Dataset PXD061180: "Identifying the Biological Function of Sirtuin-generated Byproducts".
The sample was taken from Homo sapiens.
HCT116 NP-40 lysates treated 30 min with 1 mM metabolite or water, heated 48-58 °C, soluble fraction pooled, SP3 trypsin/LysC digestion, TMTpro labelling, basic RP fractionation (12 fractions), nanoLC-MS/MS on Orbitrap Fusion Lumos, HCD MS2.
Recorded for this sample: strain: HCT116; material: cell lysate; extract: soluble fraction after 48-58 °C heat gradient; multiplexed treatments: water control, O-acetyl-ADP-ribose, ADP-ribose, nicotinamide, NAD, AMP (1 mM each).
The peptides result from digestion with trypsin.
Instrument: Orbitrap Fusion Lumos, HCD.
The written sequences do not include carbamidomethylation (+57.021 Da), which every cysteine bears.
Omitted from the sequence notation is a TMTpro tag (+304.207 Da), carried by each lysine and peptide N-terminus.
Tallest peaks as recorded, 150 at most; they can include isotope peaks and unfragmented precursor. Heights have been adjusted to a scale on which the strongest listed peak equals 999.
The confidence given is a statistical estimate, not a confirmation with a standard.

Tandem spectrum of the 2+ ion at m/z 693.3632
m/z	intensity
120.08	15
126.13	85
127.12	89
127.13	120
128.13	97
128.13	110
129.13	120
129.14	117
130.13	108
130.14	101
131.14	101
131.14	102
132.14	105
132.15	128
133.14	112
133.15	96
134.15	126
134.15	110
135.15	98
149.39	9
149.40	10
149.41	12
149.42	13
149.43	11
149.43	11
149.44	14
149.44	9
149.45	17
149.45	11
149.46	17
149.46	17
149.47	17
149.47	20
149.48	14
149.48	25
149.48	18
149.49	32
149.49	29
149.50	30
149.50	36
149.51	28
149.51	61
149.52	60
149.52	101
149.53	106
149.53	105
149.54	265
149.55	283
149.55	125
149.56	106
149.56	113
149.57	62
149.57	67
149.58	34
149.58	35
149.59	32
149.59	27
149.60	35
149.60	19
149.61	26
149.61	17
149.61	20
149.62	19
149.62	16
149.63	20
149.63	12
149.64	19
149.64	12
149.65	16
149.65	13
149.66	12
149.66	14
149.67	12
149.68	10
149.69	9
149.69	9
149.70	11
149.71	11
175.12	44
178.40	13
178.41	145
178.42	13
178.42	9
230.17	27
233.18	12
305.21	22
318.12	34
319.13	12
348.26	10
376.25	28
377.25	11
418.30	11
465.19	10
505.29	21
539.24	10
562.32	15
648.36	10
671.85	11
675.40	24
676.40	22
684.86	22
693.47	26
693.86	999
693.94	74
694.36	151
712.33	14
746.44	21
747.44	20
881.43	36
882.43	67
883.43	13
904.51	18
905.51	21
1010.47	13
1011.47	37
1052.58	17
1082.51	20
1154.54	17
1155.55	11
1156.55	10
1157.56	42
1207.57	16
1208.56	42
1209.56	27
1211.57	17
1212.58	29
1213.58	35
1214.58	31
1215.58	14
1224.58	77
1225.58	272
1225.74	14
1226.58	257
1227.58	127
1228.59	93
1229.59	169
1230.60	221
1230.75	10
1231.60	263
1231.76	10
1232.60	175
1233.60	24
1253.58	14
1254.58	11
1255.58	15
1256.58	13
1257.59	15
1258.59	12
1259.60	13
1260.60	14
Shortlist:
#1 AEGLATGFCR: 0.90
Mods: only the fixed ones | Elemental formula: C53[13C]7H97N15[15N]2O18S | Theoretical neutral mass: 1384.7094 Da | Protein match: Elongator complex protein 6 (ELP6, Q0PNE2) | Location: 210-219 | Taxon: Homo sapiens | Order taken from the database: F8-C9
Assigned peaks:
* 120.08 = immonium F
* 126.13 = reporter ion
* 127.12 = reporter ion
* 127.13 = reporter ion
* 128.13 = reporter ion
* 128.13 = reporter ion
* 129.13 = reporter ion
* 129.14 = reporter ion
* 130.13 = reporter ion
* 130.14 = reporter ion
* 131.14 = reporter ion
* 131.14 = reporter ion
* 132.14 = reporter ion
* 132.15 = reporter ion
* 133.14 = reporter ion
* 133.15 = reporter ion
* 134.15 = reporter ion
* 134.15 = reporter ion
* 135.15 = reporter ion
* 175.12 = y1
* 305.21 = tag ion
* 318.12 = y2-NH3
* 319.13 = y2-NH3 isotope
* 348.26 = a1
* 376.25 = b1
* 377.25 = b1 isotope
* 465.19 = y3-NH3
* 505.29 = b2
* 539.24 = y4
* 562.32 = b3
* 675.40 = b4
* 676.40 = b4 isotope
* 746.44 = b5
* 747.44 = b5 isotope
* 881.43 = y8
* 904.51 = b7
* 1010.47 = y9